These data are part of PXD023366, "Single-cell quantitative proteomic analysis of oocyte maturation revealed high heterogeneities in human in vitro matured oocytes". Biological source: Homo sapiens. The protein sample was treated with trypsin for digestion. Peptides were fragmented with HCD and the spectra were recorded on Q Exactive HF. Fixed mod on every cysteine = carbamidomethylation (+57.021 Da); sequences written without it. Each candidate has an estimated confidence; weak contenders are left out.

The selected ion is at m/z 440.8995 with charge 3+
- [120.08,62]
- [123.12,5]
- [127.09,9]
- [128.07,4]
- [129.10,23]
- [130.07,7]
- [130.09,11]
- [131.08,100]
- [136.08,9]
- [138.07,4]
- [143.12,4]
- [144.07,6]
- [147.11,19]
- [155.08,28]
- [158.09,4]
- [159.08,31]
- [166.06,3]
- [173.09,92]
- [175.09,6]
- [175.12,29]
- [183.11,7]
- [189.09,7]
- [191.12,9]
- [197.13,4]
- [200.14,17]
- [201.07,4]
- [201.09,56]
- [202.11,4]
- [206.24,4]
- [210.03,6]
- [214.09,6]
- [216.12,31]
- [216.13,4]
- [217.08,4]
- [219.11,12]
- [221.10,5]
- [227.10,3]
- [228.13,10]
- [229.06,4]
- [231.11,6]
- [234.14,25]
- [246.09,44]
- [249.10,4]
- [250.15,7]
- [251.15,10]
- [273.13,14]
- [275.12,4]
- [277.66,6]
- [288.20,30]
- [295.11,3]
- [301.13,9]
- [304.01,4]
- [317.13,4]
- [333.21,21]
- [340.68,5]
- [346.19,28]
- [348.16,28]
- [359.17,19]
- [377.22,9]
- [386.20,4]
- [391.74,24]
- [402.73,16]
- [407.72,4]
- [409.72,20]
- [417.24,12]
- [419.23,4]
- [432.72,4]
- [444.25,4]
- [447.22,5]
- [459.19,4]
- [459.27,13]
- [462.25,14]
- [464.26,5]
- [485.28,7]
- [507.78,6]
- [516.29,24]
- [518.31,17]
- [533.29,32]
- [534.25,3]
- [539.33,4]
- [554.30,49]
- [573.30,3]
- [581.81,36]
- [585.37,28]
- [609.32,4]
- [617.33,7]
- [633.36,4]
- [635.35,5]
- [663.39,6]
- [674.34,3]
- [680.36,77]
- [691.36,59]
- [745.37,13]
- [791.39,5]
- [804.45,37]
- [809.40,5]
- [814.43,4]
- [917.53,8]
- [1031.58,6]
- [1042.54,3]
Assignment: SAMNILHHELR (confidence 99%)
Precursor error: -0.1 ppm; Backbone bonds with an ion: 10 of 10; Source protein: NACHT, LRR and PYD domains-containing protein 14 (NLRP14, Q86W24); Taxon: Homo sapiens; Neutral mass: 1319.677 Da
Fragment matches:
131.08: a2
158.09: y1-17
159.08: b2
175.12: y1
277.66: y4^2
288.20: y2
317.13: int. AMN
346.19: y5^2
359.17: int. MNI
402.73: y6^2
417.24: y3
459.27: y7^2
507.78: y8-17^2
516.29: y8^2
554.30: y4
573.30: y9-17^2
581.81: y9^2
617.33: y10^2
674.34: y5-17
691.36: y5
804.45: y6
917.53: y7
1031.58: y8